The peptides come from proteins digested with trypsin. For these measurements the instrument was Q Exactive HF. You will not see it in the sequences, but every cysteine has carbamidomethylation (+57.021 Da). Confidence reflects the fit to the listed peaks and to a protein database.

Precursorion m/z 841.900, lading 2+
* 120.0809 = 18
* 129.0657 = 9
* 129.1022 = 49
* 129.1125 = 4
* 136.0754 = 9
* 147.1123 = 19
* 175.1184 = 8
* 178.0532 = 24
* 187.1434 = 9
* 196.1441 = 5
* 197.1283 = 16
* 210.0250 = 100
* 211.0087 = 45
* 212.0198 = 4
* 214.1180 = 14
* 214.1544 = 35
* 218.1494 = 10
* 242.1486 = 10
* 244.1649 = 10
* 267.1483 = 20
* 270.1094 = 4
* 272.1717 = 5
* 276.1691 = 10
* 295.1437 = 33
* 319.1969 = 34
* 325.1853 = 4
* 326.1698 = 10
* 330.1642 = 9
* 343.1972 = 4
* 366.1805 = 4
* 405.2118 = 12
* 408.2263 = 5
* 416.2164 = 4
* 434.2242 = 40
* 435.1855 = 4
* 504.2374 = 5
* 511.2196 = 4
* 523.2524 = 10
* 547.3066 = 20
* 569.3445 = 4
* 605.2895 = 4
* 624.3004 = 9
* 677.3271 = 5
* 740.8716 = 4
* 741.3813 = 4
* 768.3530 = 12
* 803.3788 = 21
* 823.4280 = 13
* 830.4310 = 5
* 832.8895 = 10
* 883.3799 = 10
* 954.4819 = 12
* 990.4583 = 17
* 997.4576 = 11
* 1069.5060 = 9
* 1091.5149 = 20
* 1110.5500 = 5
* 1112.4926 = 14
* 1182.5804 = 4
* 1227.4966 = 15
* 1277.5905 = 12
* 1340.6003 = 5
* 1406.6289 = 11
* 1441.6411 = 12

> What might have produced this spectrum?
QITLDTQDYTNNEK
Estimated confidence: 0.99

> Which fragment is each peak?
147.1123 = y1, 504.2374 = y4, 605.2895 = y5, 768.3530 = y6, 883.3799 = y7, 1112.4926 = y9, 1227.4966 = y10, 1340.6003 = y11, 1441.6411 = y12, 242.1486 = b2, 343.1972 = b3, 129.1022 = y1-H2O, 325.1853 = b3-H2O, 326.1698 = b3-NH3, 214.1544 = a2, 832.8895 = p-H2O^2+, 330.1642 = internal TLD, 136.0754 = Imm-Y

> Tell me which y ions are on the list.
y1, y4, y5, y6, y7, y9, y10, y11 and y12.

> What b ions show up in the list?
b2 and b3.

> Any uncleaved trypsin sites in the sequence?
No.

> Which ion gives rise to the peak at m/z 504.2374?
The peak at m/z 504.2374 is y4: the last 4 residues (NNEK), charge 1+.